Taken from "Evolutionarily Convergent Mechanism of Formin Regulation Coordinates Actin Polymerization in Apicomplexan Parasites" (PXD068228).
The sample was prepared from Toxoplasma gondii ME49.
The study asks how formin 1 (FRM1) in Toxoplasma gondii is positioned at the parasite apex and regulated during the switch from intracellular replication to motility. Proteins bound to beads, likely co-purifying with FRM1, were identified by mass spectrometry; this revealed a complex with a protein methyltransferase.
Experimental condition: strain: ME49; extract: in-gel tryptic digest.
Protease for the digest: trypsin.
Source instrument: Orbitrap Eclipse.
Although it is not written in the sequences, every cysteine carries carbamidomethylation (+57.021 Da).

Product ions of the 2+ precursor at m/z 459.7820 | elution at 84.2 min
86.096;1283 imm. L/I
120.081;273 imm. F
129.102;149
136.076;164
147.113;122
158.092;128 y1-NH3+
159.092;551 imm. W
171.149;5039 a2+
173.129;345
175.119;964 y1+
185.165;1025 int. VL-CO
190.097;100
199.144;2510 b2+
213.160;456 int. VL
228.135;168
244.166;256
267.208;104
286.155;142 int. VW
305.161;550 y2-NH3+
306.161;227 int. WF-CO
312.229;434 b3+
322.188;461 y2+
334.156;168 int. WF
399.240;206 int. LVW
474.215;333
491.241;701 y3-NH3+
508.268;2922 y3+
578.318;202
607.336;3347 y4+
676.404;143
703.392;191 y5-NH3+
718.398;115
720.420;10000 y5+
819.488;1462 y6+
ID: VVLVWFR (almost certain, 99%)
Chemical formula: C47H71N11O8 | Precursor mass error: +0.8 ppm | Bond coverage: 6 of 6 | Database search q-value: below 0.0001 | Source protein: Transmembrane protein (TGME49_259040, S8GLI1) | Organism: Toxoplasma gondii